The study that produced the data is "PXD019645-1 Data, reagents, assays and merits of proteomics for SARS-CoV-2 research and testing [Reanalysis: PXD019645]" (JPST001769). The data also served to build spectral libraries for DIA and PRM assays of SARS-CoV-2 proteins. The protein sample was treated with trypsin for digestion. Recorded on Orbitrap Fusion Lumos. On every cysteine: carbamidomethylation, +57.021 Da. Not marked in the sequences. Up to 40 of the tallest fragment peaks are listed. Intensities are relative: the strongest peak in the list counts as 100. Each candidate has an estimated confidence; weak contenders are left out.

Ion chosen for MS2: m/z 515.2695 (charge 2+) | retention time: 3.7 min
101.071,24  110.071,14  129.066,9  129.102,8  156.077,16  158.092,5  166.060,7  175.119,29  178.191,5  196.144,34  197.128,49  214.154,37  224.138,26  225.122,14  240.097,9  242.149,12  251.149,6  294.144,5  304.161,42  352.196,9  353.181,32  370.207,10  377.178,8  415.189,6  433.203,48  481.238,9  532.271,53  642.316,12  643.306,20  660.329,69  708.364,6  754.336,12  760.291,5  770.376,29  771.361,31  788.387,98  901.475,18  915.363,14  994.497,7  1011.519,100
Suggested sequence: QLQQVEER (high, 99%)
Mods: none
Chemical formula: C42H72N14O16
Error: -0.6 ppm
Bond coverage: 7 of 7
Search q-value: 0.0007
Ion assignments: [(175.12, "y1 +R"), (304.16, "y2 +E"), (433.20, "y3 +E"), (532.27, "y4 +V"), (660.33, "y5 +Q"), (788.39, "y6 +Q"), (901.48, "y7 +L"), (242.15, "b2 +QL"), (370.21, "b3 +Q"), (158.09, "y1-17"), (415.19, "y3-18"), (642.32, "y5-18"), (643.31, "y5-17"), (770.38, "y6-18"), (771.36, "y6-17"), (224.14, "b2-18"), (225.12, "b2-17"), (352.20, "b3-18"), (353.18, "b3-17"), (481.24, "b4-17"), (708.36, "b6-18"), (101.07, "a1"), (214.15, "a2")]